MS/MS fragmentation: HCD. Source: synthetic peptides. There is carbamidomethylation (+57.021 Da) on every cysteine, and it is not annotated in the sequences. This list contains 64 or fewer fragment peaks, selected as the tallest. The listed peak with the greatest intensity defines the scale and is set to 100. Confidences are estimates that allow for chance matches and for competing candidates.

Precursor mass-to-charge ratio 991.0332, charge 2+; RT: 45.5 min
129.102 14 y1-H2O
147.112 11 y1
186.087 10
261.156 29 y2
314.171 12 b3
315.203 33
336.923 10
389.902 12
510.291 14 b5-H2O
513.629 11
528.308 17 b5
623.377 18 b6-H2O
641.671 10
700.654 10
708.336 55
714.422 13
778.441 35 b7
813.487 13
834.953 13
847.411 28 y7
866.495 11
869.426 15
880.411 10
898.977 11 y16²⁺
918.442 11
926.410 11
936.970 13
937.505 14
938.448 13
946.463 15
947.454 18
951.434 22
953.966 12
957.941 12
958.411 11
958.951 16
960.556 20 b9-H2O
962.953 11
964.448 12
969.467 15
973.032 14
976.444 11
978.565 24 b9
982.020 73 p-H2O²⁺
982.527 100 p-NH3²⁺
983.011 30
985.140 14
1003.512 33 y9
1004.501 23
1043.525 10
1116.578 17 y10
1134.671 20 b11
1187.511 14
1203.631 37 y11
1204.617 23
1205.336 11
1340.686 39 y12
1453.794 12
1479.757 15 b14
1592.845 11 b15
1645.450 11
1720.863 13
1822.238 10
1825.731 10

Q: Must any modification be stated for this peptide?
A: No.

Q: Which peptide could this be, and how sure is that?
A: AIELTLHSLGVSEELQNK
Match probability: 99%

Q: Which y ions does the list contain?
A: y1, y2, y7, y9, y10, y11, y12 and y16.

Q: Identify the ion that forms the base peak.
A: That's p-NH3²⁺ at m/z 982.527, in other words the whole peptide after loss of ammonia.